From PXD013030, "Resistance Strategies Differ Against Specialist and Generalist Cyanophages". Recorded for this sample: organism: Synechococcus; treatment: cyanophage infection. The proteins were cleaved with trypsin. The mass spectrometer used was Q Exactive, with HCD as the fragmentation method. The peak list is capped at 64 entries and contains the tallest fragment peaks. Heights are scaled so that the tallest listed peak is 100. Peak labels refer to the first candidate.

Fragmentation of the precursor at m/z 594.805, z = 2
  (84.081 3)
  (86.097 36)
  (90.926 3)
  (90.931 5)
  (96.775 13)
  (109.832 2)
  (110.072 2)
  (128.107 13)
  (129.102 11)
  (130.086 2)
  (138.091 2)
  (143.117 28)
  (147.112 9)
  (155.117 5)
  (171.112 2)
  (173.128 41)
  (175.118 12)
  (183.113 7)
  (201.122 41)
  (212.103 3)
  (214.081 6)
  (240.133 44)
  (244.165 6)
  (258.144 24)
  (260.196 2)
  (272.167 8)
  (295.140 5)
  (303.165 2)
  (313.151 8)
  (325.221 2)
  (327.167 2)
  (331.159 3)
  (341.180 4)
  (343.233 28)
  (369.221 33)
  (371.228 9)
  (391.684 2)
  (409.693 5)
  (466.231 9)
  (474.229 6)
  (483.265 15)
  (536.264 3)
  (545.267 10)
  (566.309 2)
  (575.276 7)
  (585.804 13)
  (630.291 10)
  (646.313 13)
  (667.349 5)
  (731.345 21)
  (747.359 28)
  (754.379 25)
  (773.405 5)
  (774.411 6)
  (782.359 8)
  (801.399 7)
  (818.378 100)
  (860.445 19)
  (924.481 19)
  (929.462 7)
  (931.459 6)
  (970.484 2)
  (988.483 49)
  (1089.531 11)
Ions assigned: 175.118 y1; 272.167 y2; 369.221 y3; 483.265 y4; 630.291 y5; 731.345 y6; 818.378 y7; 409.693 y7²⁺; 931.459 y8; 466.231 y8²⁺; 988.483 y9; 1089.531 y10; 545.267 y10²⁺; 201.122 b2; 258.144 b3; 371.228 b4; 667.349 y6-CH4SO; 754.379 y7-CH4SO; 924.481 y9-CH4SO; 536.264 y10-H2O²⁺; 183.113 b2-H2O; 240.133 b3-H2O; 173.128 a2; 343.233 a4; 585.804 parent-H2O²⁺; 143.117 int. GI-CO; 171.112 int. GI; 212.103 int. NP; 86.097 immonium L/I
First choice: VTGISTM[Oxidation]NPPR
Conf.: confident, 99%
Modified residues: oxidation on M7; Chemical formula: C49H85N15O17S; Explained intensity: 73%; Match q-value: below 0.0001